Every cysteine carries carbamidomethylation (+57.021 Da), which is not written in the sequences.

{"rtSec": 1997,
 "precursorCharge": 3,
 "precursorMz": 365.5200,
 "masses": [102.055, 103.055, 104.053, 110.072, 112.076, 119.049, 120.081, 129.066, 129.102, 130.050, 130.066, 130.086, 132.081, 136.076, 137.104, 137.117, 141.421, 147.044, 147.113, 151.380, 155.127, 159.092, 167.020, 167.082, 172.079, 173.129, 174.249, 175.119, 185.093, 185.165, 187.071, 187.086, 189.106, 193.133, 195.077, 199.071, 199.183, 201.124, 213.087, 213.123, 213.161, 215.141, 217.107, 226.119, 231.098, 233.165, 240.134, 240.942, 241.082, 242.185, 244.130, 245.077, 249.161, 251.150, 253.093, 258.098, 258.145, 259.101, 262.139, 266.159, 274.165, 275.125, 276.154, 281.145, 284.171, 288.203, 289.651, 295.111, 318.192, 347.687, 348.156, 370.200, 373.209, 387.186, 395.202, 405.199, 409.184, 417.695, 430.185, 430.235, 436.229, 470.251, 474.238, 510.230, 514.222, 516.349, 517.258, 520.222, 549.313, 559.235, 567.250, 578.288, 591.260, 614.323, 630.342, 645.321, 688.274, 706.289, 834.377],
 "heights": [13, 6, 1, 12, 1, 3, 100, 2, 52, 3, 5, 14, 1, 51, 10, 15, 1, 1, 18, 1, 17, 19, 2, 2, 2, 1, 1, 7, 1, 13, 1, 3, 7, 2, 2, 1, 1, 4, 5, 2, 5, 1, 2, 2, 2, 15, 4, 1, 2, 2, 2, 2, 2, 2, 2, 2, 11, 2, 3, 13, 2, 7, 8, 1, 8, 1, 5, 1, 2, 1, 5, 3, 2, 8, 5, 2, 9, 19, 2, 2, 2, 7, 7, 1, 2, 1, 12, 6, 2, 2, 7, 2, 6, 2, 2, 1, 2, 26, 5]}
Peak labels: 147.113: y1; 276.154: y2; 405.199: y3; 520.222: y4; 591.260: y5; 706.289: y6; 834.377: y7; 417.695: y7++; 474.238: y8++; 129.102: y1-H2O; 130.086: y1-NH3; 258.145: y2-H2O; 130.066: y2-NH3++; 387.186: y3-H2O; 688.274: y6-H2O; 409.184: y7-NH3++; 244.130: b4-NH3++; 233.165: a2; 102.055: imm E; 120.081: imm F
Likeliest peptide: FIKDADEEK
Reliability: 90%
Theoretical neutral mass: 1093.5292 Da; Error: +8.2 ppm; Source protein: CAP-Gly domain-containing linker protein 1 (CLIP1, P30622); Protein positions: 1220-1228; Taxon: Homo sapiens; Order taken from the database: none

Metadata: The origin of the sample is Homo sapiens. Sample details: material: prostate tissue, formalin-fixed paraffin-embedded; method: Super-SILAC spike-in standard, SAX fractionation, Q Exactive; extract: whole cell protein extract, FASP digest. The protease used was trypsin. Method used for fragmentation: HCD.